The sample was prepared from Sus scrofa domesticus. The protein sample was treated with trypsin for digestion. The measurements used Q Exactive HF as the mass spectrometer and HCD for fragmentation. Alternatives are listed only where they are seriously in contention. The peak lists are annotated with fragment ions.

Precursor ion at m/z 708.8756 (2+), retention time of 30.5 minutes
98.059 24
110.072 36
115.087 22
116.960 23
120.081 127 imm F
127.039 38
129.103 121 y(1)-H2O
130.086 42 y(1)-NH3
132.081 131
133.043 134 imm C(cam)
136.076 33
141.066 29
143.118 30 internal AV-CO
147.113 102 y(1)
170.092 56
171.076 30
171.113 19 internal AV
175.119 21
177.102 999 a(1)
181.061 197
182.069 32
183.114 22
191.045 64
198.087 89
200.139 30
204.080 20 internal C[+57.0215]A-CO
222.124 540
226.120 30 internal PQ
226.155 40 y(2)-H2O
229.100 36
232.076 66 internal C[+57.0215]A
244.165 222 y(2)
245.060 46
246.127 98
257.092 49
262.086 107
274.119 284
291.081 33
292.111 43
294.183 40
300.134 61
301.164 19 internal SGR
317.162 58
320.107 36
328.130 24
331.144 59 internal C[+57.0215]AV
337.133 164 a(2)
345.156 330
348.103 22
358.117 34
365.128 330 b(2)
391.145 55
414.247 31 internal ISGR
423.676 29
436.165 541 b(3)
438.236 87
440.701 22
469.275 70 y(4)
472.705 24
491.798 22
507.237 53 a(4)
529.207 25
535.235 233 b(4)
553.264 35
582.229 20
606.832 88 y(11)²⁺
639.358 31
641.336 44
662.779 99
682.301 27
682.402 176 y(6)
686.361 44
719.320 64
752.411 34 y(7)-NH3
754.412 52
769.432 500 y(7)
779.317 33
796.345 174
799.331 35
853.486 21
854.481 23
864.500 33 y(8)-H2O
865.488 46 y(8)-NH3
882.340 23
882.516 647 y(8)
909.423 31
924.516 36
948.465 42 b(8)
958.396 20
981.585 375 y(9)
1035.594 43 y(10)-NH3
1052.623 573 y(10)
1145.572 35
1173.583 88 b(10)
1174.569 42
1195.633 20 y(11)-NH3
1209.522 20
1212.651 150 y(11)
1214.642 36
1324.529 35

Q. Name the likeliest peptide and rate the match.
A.
1. [+57.0215]-FC[+57.0215]AVISGRPQPK: 0.85

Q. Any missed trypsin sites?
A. No.